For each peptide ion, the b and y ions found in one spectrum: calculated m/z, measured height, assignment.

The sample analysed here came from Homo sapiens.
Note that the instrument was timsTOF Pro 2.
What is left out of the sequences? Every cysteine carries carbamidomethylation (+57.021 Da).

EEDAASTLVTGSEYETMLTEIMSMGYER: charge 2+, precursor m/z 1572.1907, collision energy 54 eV
BEGIN PEAKS
  304.1616 | 97 "y2"
  516.1936 | 35 "b5"
  524.2463 | 81 "y4"
  603.2256 | 39 "b6"
  655.2868 | 100 "y5"
  704.2733 | 42 "b7"
  742.3188 | 98 "y6"
  817.3574 | 53 "b8"
  873.3593 | 66 "y7"
  916.4258 | 18 "b9"
  986.4434 | 60 "y8"
  1216.5337 | 19 "y10"
  1329.6177 | 50 "y11"
END PEAKS

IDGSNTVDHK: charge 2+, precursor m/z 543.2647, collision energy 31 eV
BEGIN PEAKS
  284.1717 | 63 "y2"
  286.1397 | 29 "b3"
  373.1718 | 47 "b4"
  399.1987 | 82 "y3"
  487.2147 | 38 "b5"
  498.2671 | 42 "y4"
  588.2624 | 16 "b6"
  599.3148 | 18 "y5"
  713.3577 | 38 "y6"
  800.3897 | 33 "y7"
  802.3577 | 16 "b8"
  857.4112 | 60 "y8"
  972.4381 | 100 "y9"
END PEAKS

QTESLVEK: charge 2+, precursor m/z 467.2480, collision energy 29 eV
BEGIN PEAKS
  276.1554 | 49 "y2"
  375.2238 | 100 "y3"
  488.3079 | 96 "y4"
  575.3399 | 96 "y5"
  704.3825 | 84 "y6"
  805.4302 | 96 "y7"
END PEAKS

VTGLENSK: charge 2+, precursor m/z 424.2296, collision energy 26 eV
BEGIN PEAKS
  348.1877 | 41 "y3"
  477.2303 | 57 "y4"
  590.3144 | 56 "y5"
  614.3144 | 27 "b6"
  647.3359 | 100 "y6"
  748.3835 | 52 "y7"
END PEAKS

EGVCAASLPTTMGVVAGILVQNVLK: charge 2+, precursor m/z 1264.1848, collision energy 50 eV
BEGIN PEAKS
  473.3082 | 100 "y4"
  588.2446 | 36 "b6"
  601.3668 | 78 "y5"
  675.2767 | 56 "b7"
  788.3607 | 44 "b8"
  813.5193 | 17 "y7"
END PEAKS

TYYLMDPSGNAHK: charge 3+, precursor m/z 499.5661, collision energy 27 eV
BEGIN PEAKS
  265.1183 | 45 "b2"
  355.6826 | 62 "y7(2+)"
  413.1961 | 77 "y8(2+)"
  428.1816 | 43 "b3"
  526.2732 | 28 "y5"
  535.2584 | 55 "y10(2+)"
  541.2657 | 11 "b4"
  613.3052 | 46 "y6"
  616.7900 | 100 "y11(2+)"
  710.3580 | 73 "y7"
  787.3331 | 27 "b6"
  825.3849 | 71 "y8"
  956.4254 | 28 "y9"
END PEAKS

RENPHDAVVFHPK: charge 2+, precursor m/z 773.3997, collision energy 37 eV
BEGIN PEAKS
  244.1656 | 77 "y2"
  381.2245 | 100 "y3"
  497.2467 | 80 "b4"
  528.2929 | 41 "y4"
  627.3613 | 20 "y5"
  749.3325 | 20 "b6"
  797.4669 | 84 "y7"
  919.4380 | 21 "b8"
  1146.6055 | 39 "y10"
  1165.5748 | 18 "b10"
  1302.6338 | 39 "b11"
END PEAKS

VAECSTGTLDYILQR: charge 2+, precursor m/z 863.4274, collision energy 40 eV
BEGIN PEAKS
  300.1554 | 42 "b3"
  303.1775 | 57 "y2"
  416.2616 | 100 "y3"
  460.1860 | 64 "b4"
  529.3456 | 44 "y4"
  547.2181 | 72 "b5"
  648.2657 | 41 "b6"
  692.4090 | 50 "y5"
  705.2872 | 33 "b7"
  806.3349 | 31 "b8"
  807.4359 | 56 "y6"
  919.4189 | 22 "b9"
  920.5200 | 19 "y7"
  1021.5677 | 50 "y8"
  1034.4459 | 52 "b10"
  1078.5891 | 27 "y9"
  1179.6368 | 21 "y10"
  1266.6688 | 37 "y11"
END PEAKS

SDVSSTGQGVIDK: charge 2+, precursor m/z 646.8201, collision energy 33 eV
BEGIN PEAKS
  262.1397 | 69 "y2"
  302.1347 | 75 "b3"
  375.2238 | 100 "y3"
  389.1667 | 16 "b4"
  531.3137 | 91 "y5"
  659.3723 | 17 "y6"
  716.3937 | 80 "y7"
  817.4414 | 66 "y8"
  904.4734 | 53 "y9"
  918.4163 | 59 "b10"
  991.5055 | 16 "y10"
  1090.5739 | 16 "y11"
END PEAKS

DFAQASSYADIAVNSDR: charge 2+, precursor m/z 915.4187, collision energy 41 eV
BEGIN PEAKS
  263.1026 | 47 "b2"
  334.1397 | 71 "b3"
  462.1983 | 54 "b4"
  491.2209 | 46 "y4"
  533.2354 | 41 "b5"
  590.2892 | 42 "y5"
  661.3264 | 19 "y6"
  774.4105 | 41 "y7"
  960.4745 | 100 "y9"
END PEAKS

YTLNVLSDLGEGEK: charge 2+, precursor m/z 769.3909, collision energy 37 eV
BEGIN PEAKS
  265.1183 | 41 "b2"
  333.1768 | 70 "y3"
  378.2024 | 32 "b3"
  462.2195 | 49 "y4"
  492.2453 | 76 "b4"
  519.2409 | 76 "y5"
  591.3137 | 100 "b5"
  632.3250 | 30 "y6"
  704.3978 | 42 "b6"
  747.3519 | 33 "y7"
  791.4298 | 21 "b7"
  834.3840 | 92 "y8"
  906.4567 | 31 "b8"
  947.4680 | 71 "y9"
  1046.5364 | 18 "y10"
  1076.5623 | 20 "b10"
  1160.5793 | 46 "y11"
  1273.6635 | 9 "y12"
END PEAKS

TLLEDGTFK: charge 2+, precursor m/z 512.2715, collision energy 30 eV
BEGIN PEAKS
  215.1390 | 18 "b2"
  294.1812 | 29 "y2"
  328.2231 | 35 "b3"
  395.2289 | 24 "y3"
  452.2504 | 71 "y4"
  457.2657 | 10 "b4"
  567.2773 | 35 "y5"
  696.3199 | 53 "y6"
  809.4039 | 100 "y7"
  922.4880 | 30 "y8"
END PEAKS

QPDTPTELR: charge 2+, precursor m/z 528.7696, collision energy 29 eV
BEGIN PEAKS
  288.2030 | 49 "y2"
  341.1456 | 13 "b3"
  417.2456 | 11 "y3"
  518.2933 | 20 "y4"
  615.3461 | 100 "y5"
  716.3937 | 13 "y6"
  831.4207 | 16 "y7"
  882.4203 | 7 "b8"
  928.4734 | 9 "y8"
END PEAKS

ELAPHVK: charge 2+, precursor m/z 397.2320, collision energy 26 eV
BEGIN PEAKS
  243.1339 | 23 "b2"
  246.1812 | 25 "y2"
  314.1711 | 9 "b3"
  383.2401 | 50 "y3"
  480.2929 | 100 "y4"
  548.2827 | 24 "b5"
  551.3300 | 60 "y5"
  647.3511 | 18 "b6"
  664.4141 | 5 "y6"
END PEAKS